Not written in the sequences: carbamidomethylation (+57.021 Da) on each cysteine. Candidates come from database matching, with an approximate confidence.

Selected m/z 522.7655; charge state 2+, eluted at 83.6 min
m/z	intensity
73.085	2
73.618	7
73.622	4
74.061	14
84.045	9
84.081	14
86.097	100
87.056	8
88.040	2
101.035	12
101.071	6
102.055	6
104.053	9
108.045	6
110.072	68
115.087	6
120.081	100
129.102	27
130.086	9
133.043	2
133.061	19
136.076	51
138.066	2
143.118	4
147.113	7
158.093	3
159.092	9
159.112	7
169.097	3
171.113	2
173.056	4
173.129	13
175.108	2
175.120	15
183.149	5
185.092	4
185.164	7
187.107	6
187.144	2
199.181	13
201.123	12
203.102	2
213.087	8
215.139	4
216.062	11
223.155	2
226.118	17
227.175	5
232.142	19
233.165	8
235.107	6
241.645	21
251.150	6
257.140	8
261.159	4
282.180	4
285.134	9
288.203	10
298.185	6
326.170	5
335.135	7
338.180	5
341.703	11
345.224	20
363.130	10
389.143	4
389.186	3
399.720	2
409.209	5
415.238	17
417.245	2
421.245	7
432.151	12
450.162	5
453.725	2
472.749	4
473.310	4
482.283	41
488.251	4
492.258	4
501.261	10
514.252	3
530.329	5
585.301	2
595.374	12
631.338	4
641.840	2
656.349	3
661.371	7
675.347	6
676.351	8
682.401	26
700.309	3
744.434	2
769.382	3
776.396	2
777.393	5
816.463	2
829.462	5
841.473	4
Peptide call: [Carbamyl]-GDFSIHIGR (prob. 0.85)
Elemental formula: C45H69N15O14
Monoisotopic mass: 1043.5148 Da
Mass error: +1.5 ppm
Intensity explained: 56%
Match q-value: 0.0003
Protein: Nucleoside diphosphate kinase (NEMVEDRAFT_v1g169568, A7SE68)
Position in protein: 106-114
Protein's organism: Nematostella vectensis
Neutral mass: 1043.516 Da
Order not fixed by the main ion series: none
Assigned peaks: y1+ at 175.120 | y2+ at 232.142 | y3+ at 345.224 | y4+ at 482.283 | y4++ at 241.645 | y5+ at 595.374 | y5++ at 298.185 | y6+ at 682.401 | y6++ at 341.703 | y7+ at 829.462 | y7++ at 415.238 | y8++ at 472.749 | b1+ at 101.035 | b2+ at 216.062 | b3+ at 363.130 | b4+ at 450.162 | b6+ at 700.309 | y1-NH3+ at 158.093 | b4-H2O+ at 432.151 | a3+ at 335.135 | precursor-NH3++ at 514.252 | int(IG-CO) at 143.118 | int(IG) at 171.113 | int(SI-CO) at 173.129 | int(SI) at 201.123 | int(IH-CO) at 223.155 | int(FS) at 235.107 | int(IH) at 251.150 | int(SIH) at 338.180 | imm. L/I at 86.097 | imm. D at 88.040 | imm. H at 110.072 | imm. F at 120.081

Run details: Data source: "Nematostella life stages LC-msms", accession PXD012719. Source organism: Nematostella vectensis. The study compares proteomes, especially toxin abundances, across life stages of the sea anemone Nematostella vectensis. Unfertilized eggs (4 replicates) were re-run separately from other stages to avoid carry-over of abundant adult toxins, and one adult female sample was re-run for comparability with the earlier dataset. The peptides result from digestion with trypsin. Measured on Q Exactive (HCD).